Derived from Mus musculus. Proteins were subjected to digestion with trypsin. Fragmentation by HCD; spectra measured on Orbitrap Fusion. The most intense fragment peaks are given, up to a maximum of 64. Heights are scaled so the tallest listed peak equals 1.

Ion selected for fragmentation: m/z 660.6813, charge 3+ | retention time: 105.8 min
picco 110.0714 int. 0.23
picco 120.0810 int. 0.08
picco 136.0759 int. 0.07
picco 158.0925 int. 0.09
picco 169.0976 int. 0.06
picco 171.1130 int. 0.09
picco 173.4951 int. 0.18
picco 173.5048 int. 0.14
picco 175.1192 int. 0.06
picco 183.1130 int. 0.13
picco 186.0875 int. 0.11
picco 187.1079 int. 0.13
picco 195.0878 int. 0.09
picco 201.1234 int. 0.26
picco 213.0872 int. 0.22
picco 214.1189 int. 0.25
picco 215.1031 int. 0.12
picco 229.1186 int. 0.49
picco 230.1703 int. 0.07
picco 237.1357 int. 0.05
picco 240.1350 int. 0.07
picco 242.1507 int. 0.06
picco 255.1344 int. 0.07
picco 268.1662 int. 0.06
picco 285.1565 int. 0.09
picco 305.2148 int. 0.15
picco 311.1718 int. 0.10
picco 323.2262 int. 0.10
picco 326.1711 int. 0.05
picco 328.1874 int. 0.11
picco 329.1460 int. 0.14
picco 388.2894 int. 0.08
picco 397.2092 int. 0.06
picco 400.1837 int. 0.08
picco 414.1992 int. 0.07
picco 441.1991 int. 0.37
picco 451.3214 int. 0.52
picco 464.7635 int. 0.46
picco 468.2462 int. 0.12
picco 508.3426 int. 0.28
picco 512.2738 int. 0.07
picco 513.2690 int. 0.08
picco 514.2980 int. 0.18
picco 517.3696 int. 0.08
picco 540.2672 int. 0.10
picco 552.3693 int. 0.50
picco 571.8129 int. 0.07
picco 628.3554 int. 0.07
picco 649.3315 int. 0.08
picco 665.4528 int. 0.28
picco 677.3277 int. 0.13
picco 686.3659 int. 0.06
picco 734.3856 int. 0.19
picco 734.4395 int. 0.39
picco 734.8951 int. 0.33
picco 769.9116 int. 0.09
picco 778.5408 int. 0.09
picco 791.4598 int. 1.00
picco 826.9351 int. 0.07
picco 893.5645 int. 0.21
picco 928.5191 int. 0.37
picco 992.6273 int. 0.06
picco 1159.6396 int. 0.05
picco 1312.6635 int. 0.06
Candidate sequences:
  LDVNAPDIDVHGPEGK(tmtpro) (prob. 99%)
Modifications: a TMTpro tag on K16
Calculated monoisotopic mass: 1979.0285 Da
Matched intensity: 66%
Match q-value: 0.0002
Fragment assignments: y1+ at 451.3214; y2+ at 508.3426; y4+ at 734.4395; y5+ at 791.4598; y6+ at 928.5191; y6++ at 464.7635; y7++ at 514.2980; y8++ at 571.8129; y9++ at 628.3554; y12++ at 769.9116; y13++ at 826.9351; b2+ at 229.1186; b3+ at 328.1874; b5+ at 513.2690; a2+ at 201.1234; int NA-CO at 158.0925; int AP at 169.0976; int NA at 186.0875; int DV-CO at 187.1079; int HG at 195.0878; int PD at 213.0872; int VN at 214.1189; int DV at 215.1031; int VH at 237.1357; int VNA at 285.1565; int PDI at 326.1711; int DVN at 329.1460; int APDI at 397.2092; int DVNA at 400.1837; int PDID at 441.1991; int PDIDV at 540.2672; int PDIDVH at 677.3277; H immonium at 110.0714; whole tag at 305.2148